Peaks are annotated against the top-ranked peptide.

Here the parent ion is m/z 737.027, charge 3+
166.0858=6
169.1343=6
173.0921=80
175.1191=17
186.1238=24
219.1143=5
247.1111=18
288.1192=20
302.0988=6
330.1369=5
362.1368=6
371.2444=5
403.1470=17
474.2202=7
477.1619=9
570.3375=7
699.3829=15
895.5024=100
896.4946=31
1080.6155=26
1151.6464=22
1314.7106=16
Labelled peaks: 173.0921 b2; 175.1191 y1; 186.1238 y3++; 219.1143 internal VM[Oxidation]-CO; 247.1111 internal VM[Oxidation]; 288.1192 b3; 302.0988 internal ADD; 362.1368 internal DVM[Oxidation]; 371.2444 y3; 403.1470 b4; 477.1619 internal DDVM[Oxidation]; 570.3375 y5; 699.3829 y6; 895.5024 y8; 1080.6155 y10; 1151.6464 y11; 1314.7106 y12
Proposed sequence: TADDVM[Oxidation]VM[Oxidation]YAGKPVEQAPVR
Chance of being right: 99%
Other possibilities: none in contention
Modified residues: oxidation on M6 and oxidation on M8
Elemental formula: C94H153N25O32S2
Share of listed intensity explained: 88%
Bonds covered: 11 of 19
Measured neutral mass: 2208.059 Da

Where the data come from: Taxonomy: Microbacterium sp. Sample conditions: strain: HG3. Protease for the digest: trypsin. Which instrument? Q Exactive HF.